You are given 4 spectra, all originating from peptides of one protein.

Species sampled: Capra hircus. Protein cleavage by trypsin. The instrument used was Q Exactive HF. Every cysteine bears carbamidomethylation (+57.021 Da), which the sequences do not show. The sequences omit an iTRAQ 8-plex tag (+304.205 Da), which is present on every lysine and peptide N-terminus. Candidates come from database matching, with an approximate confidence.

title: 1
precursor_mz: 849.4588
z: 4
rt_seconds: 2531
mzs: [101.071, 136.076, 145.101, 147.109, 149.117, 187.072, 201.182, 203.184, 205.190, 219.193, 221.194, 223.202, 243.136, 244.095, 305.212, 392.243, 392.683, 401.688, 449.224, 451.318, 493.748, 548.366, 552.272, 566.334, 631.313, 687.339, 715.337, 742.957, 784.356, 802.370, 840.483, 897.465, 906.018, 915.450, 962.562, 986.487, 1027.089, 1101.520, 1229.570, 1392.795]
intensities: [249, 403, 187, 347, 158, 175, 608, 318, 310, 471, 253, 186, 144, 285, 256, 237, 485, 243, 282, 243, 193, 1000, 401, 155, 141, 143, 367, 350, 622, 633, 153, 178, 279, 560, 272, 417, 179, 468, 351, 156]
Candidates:
#1 SCYSLADQLELNPDFSRPNKK | 99%
What each peak is:
* 101.07 = imm. Q
* 136.08 = imm. Y
* 187.07 = AD internal
* 305.21 = cleaved tag
* 392.24 = b1
* 451.32 = y1
* 552.27 = b2
* 566.33 = y9+++
* 687.34 = a3
* 715.34 = b3
* 742.96 = y7++
* 784.36 = b4-H2O
* 802.37 = b4
* 840.48 = y9-NH3++
* 906.02 = y10++
* 915.45 = b5
* 962.56 = y11++
* 986.49 = b6
* 1027.09 = y12++
* 1101.52 = b7
* 1229.57 = b8

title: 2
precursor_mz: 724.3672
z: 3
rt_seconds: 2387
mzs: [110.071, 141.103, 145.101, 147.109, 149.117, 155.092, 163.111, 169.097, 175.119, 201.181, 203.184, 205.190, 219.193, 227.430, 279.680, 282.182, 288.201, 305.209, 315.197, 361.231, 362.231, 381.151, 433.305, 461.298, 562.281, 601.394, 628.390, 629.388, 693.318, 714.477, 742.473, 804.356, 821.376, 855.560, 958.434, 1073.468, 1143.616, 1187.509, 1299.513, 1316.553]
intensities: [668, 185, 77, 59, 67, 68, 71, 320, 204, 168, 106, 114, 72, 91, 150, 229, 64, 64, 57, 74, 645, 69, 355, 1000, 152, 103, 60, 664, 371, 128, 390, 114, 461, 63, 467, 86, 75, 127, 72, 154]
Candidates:
#1 GVPALIENDHQMNCIR | 99%
What each peak is:
* 110.07 = imm. H
* 141.10 = PA-CO internal
* 169.10 = PA internal
* 175.12 = y1
* 282.18 = PAL internal
* 288.20 = y2
* 362.23 = b1
* 381.15 = DHQ internal
* 433.31 = a2
* 461.30 = b2
* 562.28 = y4
* 601.39 = a4
* 629.39 = b4
* 693.32 = y5
* 714.48 = a5
* 742.47 = b5
* 804.36 = y6-NH3
* 821.38 = y6
* 855.56 = b6
* 958.43 = y7
* 1073.47 = y8
* 1187.51 = y9
* 1299.51 = y10-NH3
* 1316.55 = y10

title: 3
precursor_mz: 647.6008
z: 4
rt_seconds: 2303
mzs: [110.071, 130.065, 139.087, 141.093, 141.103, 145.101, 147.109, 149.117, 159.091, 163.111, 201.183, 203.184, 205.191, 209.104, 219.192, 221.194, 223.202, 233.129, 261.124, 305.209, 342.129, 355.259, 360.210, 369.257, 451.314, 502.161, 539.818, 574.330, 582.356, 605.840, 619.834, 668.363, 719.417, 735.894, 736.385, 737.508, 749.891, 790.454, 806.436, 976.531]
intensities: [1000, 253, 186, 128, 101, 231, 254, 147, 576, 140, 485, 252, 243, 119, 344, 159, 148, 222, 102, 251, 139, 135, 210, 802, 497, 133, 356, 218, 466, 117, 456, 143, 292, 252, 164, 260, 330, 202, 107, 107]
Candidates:
#1 KPEDCPYLWAHMK | 99%
What each peak is:
* 110.07 = imm. H
* 159.09 = imm. W
* 209.10 = AH internal
* 233.13 = PY-CO internal
* 261.12 = PY internal
* 305.21 = cleaved tag
* 342.13 = PED internal
* 360.21 = y3++
* 369.26 = b1++
* 451.31 = y1
* 502.16 = PEDC internal
* 539.82 = b4++
* 582.36 = y2
* 619.83 = b5++
* 668.36 = b6++
* 719.42 = y3
* 737.51 = b1
* 749.89 = b7++
* 790.45 = y4
* 806.44 = b8++
* 976.53 = y5

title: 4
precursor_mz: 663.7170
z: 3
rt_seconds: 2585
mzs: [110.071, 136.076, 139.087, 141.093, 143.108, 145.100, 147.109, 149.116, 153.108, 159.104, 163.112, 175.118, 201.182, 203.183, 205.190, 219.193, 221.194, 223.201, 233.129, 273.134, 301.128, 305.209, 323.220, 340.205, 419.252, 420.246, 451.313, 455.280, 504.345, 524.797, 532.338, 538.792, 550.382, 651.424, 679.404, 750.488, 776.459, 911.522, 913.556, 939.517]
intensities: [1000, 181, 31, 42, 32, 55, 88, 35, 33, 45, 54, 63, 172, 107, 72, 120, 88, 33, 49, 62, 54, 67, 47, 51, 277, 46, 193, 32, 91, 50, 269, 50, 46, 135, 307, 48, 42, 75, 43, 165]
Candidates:
#1 NIFPYHYVTVK | 99%
What each peak is:
* 110.07 = imm. H
* 136.08 = imm. Y
* 273.13 = YH-CO internal
* 301.13 = YH internal
* 305.21 = cleaved tag
* 419.25 = b1
* 451.31 = y1
* 504.35 = a2
* 532.34 = b2
* 538.79 = b6++
* 550.38 = y2
* 651.42 = y3
* 679.40 = b3
* 750.49 = y4
* 776.46 = b4
* 911.52 = a5
* 913.56 = y5
* 939.52 = b5

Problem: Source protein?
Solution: Glycogen debranching enzyme (AGL, A0A452FWP3).